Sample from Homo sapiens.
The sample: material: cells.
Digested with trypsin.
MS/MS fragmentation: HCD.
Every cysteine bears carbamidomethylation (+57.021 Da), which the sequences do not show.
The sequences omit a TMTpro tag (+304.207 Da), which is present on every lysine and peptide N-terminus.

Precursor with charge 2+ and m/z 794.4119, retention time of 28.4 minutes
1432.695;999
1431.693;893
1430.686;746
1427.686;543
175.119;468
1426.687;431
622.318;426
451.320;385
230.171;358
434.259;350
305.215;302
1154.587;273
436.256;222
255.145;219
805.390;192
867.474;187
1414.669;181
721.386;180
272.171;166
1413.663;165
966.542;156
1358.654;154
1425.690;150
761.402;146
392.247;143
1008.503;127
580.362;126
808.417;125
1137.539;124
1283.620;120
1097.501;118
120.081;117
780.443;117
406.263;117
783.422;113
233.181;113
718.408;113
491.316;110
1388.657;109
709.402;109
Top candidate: SVYENGFNTPR
Chance of being right: 0.99
Other possibilities: none found
PTMs: only the fixed ones
Precursor error: +5.0 ppm
Share of listed intensity explained: 19%
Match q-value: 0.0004
From protein: Peroxidasin homolog (PXDN, Q92626)
Location: 769-779
Residues the ladder does not order: Y3-E4, N5-T9
Matched peaks: 120.081 -> imm F | 175.119 -> y1 | 255.145 -> y2-NH3 | 272.171 -> y2 | 305.215 -> cleaved tag | 392.247 -> b1 | 491.316 -> b2 | 783.422 -> b4 | 805.390 -> y7 | 1097.501 -> y9